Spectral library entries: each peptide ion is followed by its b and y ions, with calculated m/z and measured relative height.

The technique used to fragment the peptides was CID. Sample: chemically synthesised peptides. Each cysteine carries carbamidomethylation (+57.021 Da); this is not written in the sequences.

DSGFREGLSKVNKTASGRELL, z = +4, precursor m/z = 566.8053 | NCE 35
203.066	4% = b2,
245.186	3% = y2,
260.088	1% = b3,
282.132	1% = b5 2+,
294.179	1% = y5 2+,
325.526	1% = y9 3+,
337.695	2% = y6 2+,
359.849	1% = b10 3+,
373.214	1% = y7 2+,
374.229	2% = y3,
375.164	2% = b7 2+,
392.872	3% = b11 3+,
396.563	1% = y11 3+,
407.156	2% = b4,
423.738	3% = y8 2+,
431.706	4% = b8 2+,
439.261	3% = y12 3+,
468.272	13% = y13 3+,
473.584	6% = b13 3+,
475.222	4% = b9 2+,
487.785	6% = y9 2+,
505.967	6% = y14 3+,
507.267	16% = b14 3+,
524.974	29% = y15 3+,
530.330	16% = y4,
530.946	16% = b15 3+,
544.807	22% = y10 2+,
563.257	1% = b5,
578.964	2% = b17 3+,
587.351	15% = y5,
588.804	10% = b11 2+,
594.341	17% = y11 2+,
645.826	8% = b12 2+,
658.388	12% = y12 2+,
674.012	80% = b19 3+,
674.383	80% = y6,
688.052	39% = y19 3+,
692.300	18% = b6,
701.904	31% = y13 2+,
709.873	100% = b13 2+,
711.706	43% = b20 3+,
717.062	14% = y20 3+,
745.420	41% = y7,
749.321	8% = b7,
758.446	2% = y14 2+,
760.397	4% = b14 2+,
786.957	5% = y15 2+,
795.915	2% = b15 2+,
839.431	1% = b16 2+,
846.468	14% = y8,
851.478	1% = y16 2+,
862.405	9% = b8,
949.437	5% = b9,
974.563	2% = y9,
1031.574	1% = y19 2+,
1077.532	1% = b10,
1088.606	1% = y10,
1176.601	2% = b11,
1187.674	1% = y11,
1290.644	1% = b12

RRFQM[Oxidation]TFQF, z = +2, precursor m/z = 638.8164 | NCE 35
294.145	14% = y2,
313.210	17% = b2,
368.190	4% = b5 2+,
418.713	7% = b6 2+,
441.213	6% = y3,
460.278	28% = b3,
492.248	19% = b7 2+,
542.261	28% = y4,
556.277	100% = b8 2+,
588.336	13% = b4,
689.296	3% = y5,
735.372	7% = b5,
817.355	3% = y6,
836.420	2% = b6,
964.423	3% = y7,
983.488	3% = b7,
1111.547	2% = b8,
1120.524	4% = y8

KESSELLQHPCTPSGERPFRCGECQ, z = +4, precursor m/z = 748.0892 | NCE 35
216.608	1% = b4 2+,
258.145	3% = b2,
281.129	1% = b5 2+,
307.107	1% = y2,
345.177	1% = b3,
351.517	1% = b9 3+,
383.868	1% = b10 3+,
394.213	1% = b7 2+,
405.155	1% = y6 2+,
432.209	1% = b4,
436.150	1% = y3,
437.212	1% = b11 3+,
458.243	1% = b8 2+,
478.689	1% = y7 2+,
493.171	1% = y4,
526.772	8% = b9 2+,
527.216	8% = y8 2+,
527.230	8% = y13 3+,
551.263	1% = b15 3+,
561.251	2% = b5,
575.299	1% = b10 2+,
605.266	5% = y9 2+,
614.256	1% = y15 3+,
653.202	2% = y5,
655.314	2% = b11 2+,
674.336	5% = b6,
678.662	1% = b18 3+,
698.298	2% = y11 2+,
705.838	1% = b12 2+,
727.685	3% = b19 3+,
741.814	1% = y12 2+,
754.364	1% = b13 2+,
779.718	1% = b20 3+,
787.420	6% = b7,
797.880	1% = b14 2+,
809.303	2% = y6,
826.391	1% = b15 2+,
833.062	3% = b21 3+,
890.912	4% = b16 2+,
911.404	100% = y23 3+,
915.478	18% = b8,
920.880	11% = y15 2+,
1017.489	2% = b18 2+,
1037.936	44% = y17 2+,
1052.537	27% = b9,
1053.424	22% = y8,
1101.965	13% = y18 2+,
1149.590	1% = b10,
1158.507	9% = y19 2+,
1209.525	1% = y9,
1215.049	1% = y20 2+,
1277.600	1% = b22 2+,
1279.570	1% = y21 2+,
1309.620	1% = b11,
1323.086	1% = y22 2+,
1338.568	1% = y10,
1366.602	1% = y23 2+,
1395.589	1% = y11,
1410.668	1% = b12,
1422.136	1% = b24 2+,
1507.721	1% = b13,
1579.674	1% = y13,
1680.722	1% = y14,
1840.752	1% = y15,
1937.805	1% = y16

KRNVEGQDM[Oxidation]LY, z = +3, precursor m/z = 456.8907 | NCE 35
182.081	20% = y1,
200.127	1% = b3 2+,
295.165	6% = y2,
314.182	1% = b5 2+,
399.246	1% = b3,
406.722	1% = b7 2+,
464.236	5% = b8 2+,
498.315	1% = b4,
537.753	31% = b9 2+,
557.228	3% = y4,
594.296	100% = b10 2+,
627.357	1% = b5,
684.379	1% = b6,
685.286	1% = y5,
742.308	1% = y6,
812.437	1% = b7,
927.464	1% = b8

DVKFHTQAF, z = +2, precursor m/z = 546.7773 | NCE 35
166.086	14% = y1,
215.103	6% = b2,
237.123	6% = y2,
302.148	4% = y5 2+,
314.166	2% = b5 2+,
343.198	2% = b3,
365.182	7% = y3,
375.682	3% = y6 2+,
428.719	19% = b7 2+,
439.730	11% = y7 2+,
464.238	100% = b8 2+,
466.230	11% = y4,
489.264	18% = y8 2+,
603.289	5% = y5,
627.325	15% = b5,
728.373	14% = b6,
750.357	12% = y6,
856.431	7% = b7,
878.452	7% = y7,
927.468	9% = b8,
977.520	1% = y8

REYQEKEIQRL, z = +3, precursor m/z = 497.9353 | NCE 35
225.111	2% = b3 2+,
265.176	1% = y4 2+,
286.151	8% = b2,
288.203	10% = y2,
289.140	2% = b4 2+,
329.698	1% = y5 2+,
393.745	22% = y6 2+,
416.262	32% = y3,
449.214	19% = b3,
458.267	4% = y7 2+,
482.230	47% = b7 2+,
522.296	1% = y8 2+,
529.346	72% = y4,
538.772	10% = b8 2+,
577.273	36% = b4,
602.801	2% = b9 2+,
603.828	5% = y9 2+,
658.388	100% = y5,
706.315	68% = b5,
786.483	9% = y6,
834.410	13% = b6,
915.526	3% = y7,
1043.584	1% = y8,
1076.537	1% = b8

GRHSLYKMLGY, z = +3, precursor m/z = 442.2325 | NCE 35
176.098	4% = b3 2+,
182.081	43% = y1,
214.130	8% = b2,
219.614	18% = b4 2+,
239.103	35% = y2,
276.156	40% = b5 2+,
306.165	1% = y5 2+,
351.189	35% = b3,
352.187	9% = y3,
357.688	16% = b6 2+,
387.696	24% = y6 2+,
438.221	1% = b4,
483.227	4% = y4,
487.255	19% = b8 2+,
543.797	79% = b9 2+,
551.305	26% = b5,
556.284	2% = y9 2+,
572.308	97% = b10 2+,
611.322	32% = y5,
634.334	1% = y10 2+,
714.368	19% = b6,
774.385	100% = y6,
842.463	1% = b7,
887.470	6% = y7,
974.502	2% = y8

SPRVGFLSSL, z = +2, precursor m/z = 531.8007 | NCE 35
185.092	1% = b2,
219.134	33% = y2,
249.145	1% = b5 2+,
306.166	21% = y3,
341.193	7% = b3,
379.221	6% = b7 2+,
419.250	56% = y4,
422.737	9% = b8 2+,
439.758	9% = y8 2+,
440.262	10% = b4,
466.253	100% = b9 2+,
488.285	4% = y9 2+,
497.283	9% = b5,
566.318	4% = y5,
623.340	5% = y6,
644.352	32% = b6,
722.408	7% = y7,
757.436	82% = b7,
844.468	62% = b8,
878.509	3% = y8,
931.500	16% = b9

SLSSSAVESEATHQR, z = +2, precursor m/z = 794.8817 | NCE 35
288.155	3% = b3,
303.178	11% = y2,
375.187	1% = b4,
440.236	24% = y3,
462.219	2% = b5,
479.223	10% = y8 2+,
528.757	4% = y9 2+,
533.257	9% = b6,
541.284	37% = y4,
564.276	7% = y10 2+,
607.792	10% = y11 2+,
612.321	45% = y5,
632.325	6% = b7,
651.308	29% = y12 2+,
694.824	68% = y13 2+,
741.364	57% = y6,
751.366	13% = y14 2+,
761.368	9% = b8,
828.396	74% = y7,
848.400	3% = b9,
957.438	100% = y8,
977.442	3% = b10,
1048.479	5% = b11,
1056.507	59% = y9,
1127.544	25% = y10,
1149.527	3% = b12,
1214.576	11% = y11,
1286.586	13% = b13,
1301.608	7% = y12,
1388.640	5% = y13,
1414.645	9% = b14

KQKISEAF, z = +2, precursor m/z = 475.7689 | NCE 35
166.086	68% = y1,
237.123	75% = y2,
257.161	17% = b2,
293.190	2% = b5 2+,
357.711	21% = b6 2+,
385.256	36% = b3,
393.229	85% = b7 2+,
453.198	37% = y4,
498.340	29% = b4,
566.282	17% = y5,
585.372	16% = b5,
694.377	59% = y6,
714.414	60% = b6,
785.452	56% = b7,
822.436	100% = y7